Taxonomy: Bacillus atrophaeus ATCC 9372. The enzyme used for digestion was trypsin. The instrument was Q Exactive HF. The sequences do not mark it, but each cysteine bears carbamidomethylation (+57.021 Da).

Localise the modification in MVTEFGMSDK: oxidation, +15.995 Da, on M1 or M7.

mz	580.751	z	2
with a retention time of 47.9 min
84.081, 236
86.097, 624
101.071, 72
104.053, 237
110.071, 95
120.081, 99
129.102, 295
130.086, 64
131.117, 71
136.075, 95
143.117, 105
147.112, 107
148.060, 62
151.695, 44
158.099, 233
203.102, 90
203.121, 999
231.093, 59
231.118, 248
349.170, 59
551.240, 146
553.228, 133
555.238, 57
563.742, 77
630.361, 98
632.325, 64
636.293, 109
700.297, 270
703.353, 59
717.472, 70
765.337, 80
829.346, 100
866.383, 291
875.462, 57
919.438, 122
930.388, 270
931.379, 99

With the modification on M7 there is a fit to b2 at 231.118, y6 at 700.297 and y8 at 930.388; with it on M1 there is not. Assigned site M7: MVTEFGM[Oxidation]SDK.

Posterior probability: 99%
Peak annotations: 203.121 is a2, 129.102 is y1-18, 930.388 is y8, 700.297 is y6, 231.118 is b2, 104.053 is M immonium, 84.081 is K-17 immonium, 553.228 is y5, 147.112 is y1, 829.346 is y7, 120.081 is F immonium, 765.337 is y7-64, 130.086 is y1-17, 349.170 is y3